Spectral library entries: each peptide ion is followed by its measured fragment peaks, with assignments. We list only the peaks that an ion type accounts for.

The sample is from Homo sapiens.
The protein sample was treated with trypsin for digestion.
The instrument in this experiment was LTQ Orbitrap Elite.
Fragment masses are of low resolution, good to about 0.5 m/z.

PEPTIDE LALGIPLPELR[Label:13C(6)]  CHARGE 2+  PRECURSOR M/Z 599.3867
    355.15 12% [b4]
    356.15 4% [b4 isotope]
    423.24 6% [y3]
    440.24 15% [a5]
    468.19 47% [b5]
    469.19 13% [b5 isotope]
    520.23 6% [y4]
    590.59 26% [prec-H2O++]
    730.47 100% [y6]
    731.42 26% [y6 isotope]
    900.47 5% [y8]
    901.51 2% [y8 isotope]
Estimated confidence: almost certain, 99%

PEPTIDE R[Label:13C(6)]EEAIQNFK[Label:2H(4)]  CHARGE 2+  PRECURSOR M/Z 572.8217
    298.10 2% [y2]
    412.28 2% [y3]
    421.25 3% [b3]
    540.55 15% [y4]
    563.77 100% [prec-H2O++]
    605.33 5% [b5]
    733.39 7% [b6]
    734.42 2% [b6 isotope]
    847.46 7% [b7]
    848.50 2% [b7 isotope]
    994.51 4% [b8]
    995.50 2% [b8 isotope]
Estimated confidence: almost certain, 98%